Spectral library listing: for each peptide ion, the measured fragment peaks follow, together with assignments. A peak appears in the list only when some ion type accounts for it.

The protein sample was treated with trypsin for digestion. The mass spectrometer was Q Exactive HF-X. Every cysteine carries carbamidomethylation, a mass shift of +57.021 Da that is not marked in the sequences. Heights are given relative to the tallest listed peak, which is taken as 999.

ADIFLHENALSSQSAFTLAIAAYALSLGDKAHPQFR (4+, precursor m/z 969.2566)
101.071 | 214 <imm. Q>
102.055 | 121 <imm. E>
110.072 | 264 <imm. H>
120.081 | 999 <imm. F>
136.076 | 884 <imm. Y>
143.118 | 216 <internal-LG-CO>
157.134 | 78 <internal-AL-CO>
171.113 | 162 <internal-LG>
173.129 | 227 <internal-LS-CO>
175.119 | 261 <y1+>
185.128 | 83 <internal-AL>
191.118 | 111 <internal-AF-CO>
201.123 | 296 <internal-LS>
215.139 | 106 <internal-TL>
216.098 | 167 <internal-SQ>
219.113 | 63 <internal-AF>
226.118 | 76 <internal-PQ>
233.165 | 68 <internal-IF-CO>
244.092 | 76 <internal-EN>
256.165 | 73 <internal-AIA>
261.159 | 77 <internal-IF>
377.180 | 79 <internal-AAYA>
547.299 | 274 <y4+>
684.358 | 100 <y5+>
697.366 | 75 <b6+>
748.363 | 68 <b14-H2O++>
755.395 | 64 <y6+>
757.367 | 90 <b14++>
801.925 | 115 <y14++>
837.443 | 122 <y15++>
837.943 | 138 <y15++ iso1>
872.962 | 219 <y16++>
883.491 | 142 <y7+>
929.504 | 247 <y17++>
940.447 | 95 <b8+>
965.023 | 337 <y18++>
998.517 | 63 <y8+>
1011.490 | 307 <b9+>
1021.566 | 188 <y19++>
1055.544 | 156 <y9+>
1072.085 | 195 <y20++>
1124.573 | 334 <b10+>
1145.625 | 238 <y21++>
1181.134 | 76 <y22++>
1181.641 | 146 <y22++ iso1>
1193.593 | 85 <b11-H2O+>
1211.607 | 123 <b11+>
1224.659 | 135 <y23++>
1255.662 | 167 <y11+>
1280.628 | 84 <b12-H2O+>
1368.728 | 86 <y12+>
1439.774 | 98 <y13+>
1744.902 | 67 <y16+>
ID confidence: high

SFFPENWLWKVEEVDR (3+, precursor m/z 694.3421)
102.055 | 32 <imm. E>
120.081 | 999 <imm. F>
159.092 | 202 <imm. W>
175.119 | 213 <y1+>
199.108 | 59 <internal-PE-CO>
207.113 | 994 <a2+>
217.134 | 46 <internal-FP-CO>
227.102 | 110 <internal-PE>
235.107 | 455 <b2+>
245.129 | 32 <internal-FP>
273.134 | 37 <internal-NW-CO>
301.130 | 47 <internal-NW>
341.145 | 194 <internal-PEN>
382.175 | 30 <b3+>
389.214 | 61 <y3+>
414.212 | 41 <internal-NWL>
437.735 | 32 <y7++>
518.257 | 80 <y4+>
527.224 | 101 <internal-PENW>
530.775 | 33 <y8++>
567.285 | 130 <y13+++>
616.307 | 28 <y14+++>
640.307 | 76 <internal-PENWL>
647.299 | 201 <y5+>
680.357 | 37 <y10++>
737.378 | 103 <y11++>
746.368 | 265 <y6+>
792.894 | 36 <y12-H2O++>
801.898 | 90 <y12++>
826.391 | 38 <internal-PENWLW>
841.916 | 38 <y13-NH3++>
850.425 | 484 <y13++>
874.462 | 256 <y7+>
915.447 | 26 <y14-NH3++>
923.957 | 114 <y14++>
1060.541 | 423 <y8+>
1173.626 | 193 <y9+>
1359.708 | 71 <y10+>
1473.743 | 54 <y11+>
ID confidence: high

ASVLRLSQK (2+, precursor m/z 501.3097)
101.071 | 116 <imm. Q>
101.108 | 33 <imm. K>
112.087 | 51 <imm. R-NH3>
129.102 | 999 <y1-H2O+>
130.086 | 477 <y1-NH3+>
147.113 | 642 <y1+>
159.076 | 37 <b2+>
240.134 | 159 <b3-H2O+>
257.161 | 83 <y2-H2O+>
258.145 | 301 <b3+>
275.171 | 58 <y2+>
300.191 | 41 <internal-SVL>
362.203 | 73 <y3+>
428.258 | 33 <b8++>
475.287 | 71 <y4+>
492.303 | 138 <p-H2O++>
492.800 | 196 <p-NH3++>
527.331 | 135 <b5+>
612.418 | 40 <a6+>
614.364 | 51 <y5-NH3+>
631.389 | 108 <y5+>
640.415 | 67 <b6+>
699.453 | 68 <a7+>
709.435 | 77 <b7-H2O+>
727.446 | 285 <b7+>
744.472 | 209 <y6+>
827.508 | 190 <a8+>
837.495 | 29 <b8-H2O+>
855.504 | 404 <b8+>
ID confidence: high